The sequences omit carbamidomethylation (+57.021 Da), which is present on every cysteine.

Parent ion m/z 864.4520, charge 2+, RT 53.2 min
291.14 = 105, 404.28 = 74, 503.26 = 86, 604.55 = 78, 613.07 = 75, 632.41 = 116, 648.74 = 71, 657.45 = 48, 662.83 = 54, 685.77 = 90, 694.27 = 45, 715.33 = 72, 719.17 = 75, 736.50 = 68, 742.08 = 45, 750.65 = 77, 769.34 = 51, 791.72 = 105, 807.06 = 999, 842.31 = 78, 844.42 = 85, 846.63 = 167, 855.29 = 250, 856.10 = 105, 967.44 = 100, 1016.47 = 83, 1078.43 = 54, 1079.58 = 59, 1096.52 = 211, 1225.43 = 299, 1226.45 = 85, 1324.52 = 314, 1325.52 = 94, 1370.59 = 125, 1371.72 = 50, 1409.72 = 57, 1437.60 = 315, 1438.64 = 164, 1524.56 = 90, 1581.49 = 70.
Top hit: AGQTPQERVEEVLSGK
Confidence in the match: 0.99
Modifications: none; Bond coverage: 9 of 15; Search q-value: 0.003; Taxon: Homo sapiens; Precursor neutral mass: 1726.889 Da
Assigned peaks:
291.14 = 105 "y3", 404.28 = 74 "y4", 503.26 = 86 "y5", 604.55 = 78 "?", 613.07 = 75 "?", 632.41 = 116 "y6", 648.74 = 71 "?", 657.45 = 48 "?", 662.83 = 54 "b12++", 685.77 = 90 "y12++", 694.27 = 45 "b7-H2O", 715.33 = 72 "?", 719.17 = 75 "?", 736.50 = 68 "y13++", 742.08 = 45 "?", 750.65 = 77 "?", 769.34 = 51 "?", 791.72 = 105 "?", 807.06 = 999 "?", 842.31 = 78 "y8-H2O", 844.42 = 85 "?", 846.63 = 167 "?", 855.29 = 250 "precursor-H2O++", 856.10 = 105 "?", 967.44 = 100 "b9", 1016.47 = 83 "y9", 1078.43 = 54 "b10-H2O", 1079.58 = 59 "?", 1096.52 = 211 "b10", 1225.43 = 299 "b11", 1226.45 = 85 "b11 13C", 1324.52 = 314 "b12", 1325.52 = 94 "b12 13C", 1370.59 = 125 "y12", 1371.72 = 50 "y12 13C", 1409.72 = 57 "a13", 1437.60 = 315 "b13", 1438.64 = 164 "b13 13C", 1524.56 = 90 "b14", 1581.49 = 70 "?".

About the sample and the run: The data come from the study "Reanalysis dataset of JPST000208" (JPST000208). The specimen is from Homo sapiens. Experimental condition: material: cultured cells; health: colorectal cancer; mixed cell lines: SW480 (non-metastatic) and SW620 (metastatic). The digest was prepared with trypsin. Instrument | LTQ Orbitrap Velos. Low-resolution MS/MS; allow 0.5 m/z on fragment masses.